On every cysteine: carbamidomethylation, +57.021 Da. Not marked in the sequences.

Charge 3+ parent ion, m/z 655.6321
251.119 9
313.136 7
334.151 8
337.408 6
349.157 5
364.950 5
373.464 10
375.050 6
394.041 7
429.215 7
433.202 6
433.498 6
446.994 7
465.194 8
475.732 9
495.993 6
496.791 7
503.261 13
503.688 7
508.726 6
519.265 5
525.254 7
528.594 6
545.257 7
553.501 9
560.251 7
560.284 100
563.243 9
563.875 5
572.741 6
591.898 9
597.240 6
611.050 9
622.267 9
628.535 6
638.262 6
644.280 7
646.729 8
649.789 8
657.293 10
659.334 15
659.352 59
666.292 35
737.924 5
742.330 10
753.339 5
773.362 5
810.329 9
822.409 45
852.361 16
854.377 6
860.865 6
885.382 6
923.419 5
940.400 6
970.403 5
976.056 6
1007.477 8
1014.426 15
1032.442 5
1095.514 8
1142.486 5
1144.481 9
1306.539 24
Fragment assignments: 429.215 y4-NH3, 503.261 y5, 560.284 y6, 563.243 b11-H2O^2+, 659.352 y7, 666.292 b7-H2O, 822.409 y8, 852.361 b8-H2O, 940.400 b9-NH3, 1014.426 b10, 1095.514 y11, 1306.539 b12
Leading candidate: N[Deamidated]AHSATTWSGQ[Deamidated]YVGGAEAR
How sure: 80%
Alternative assignments: N[Deamidated]AHSATTWSGQYVGGAEAR isolated at M+1 - 5%
A deamidated peptide is hard to tell from a heavier isotope of the unmodified one.
From protein: Streptavidin (P22629)

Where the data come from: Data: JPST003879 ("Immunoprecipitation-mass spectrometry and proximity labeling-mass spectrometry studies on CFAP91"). Taxon: Mus musculus. Experimental condition: method: nanoLC-MS/MS, timsTOF Pro. Enzyme used for proteolysis: trypsin.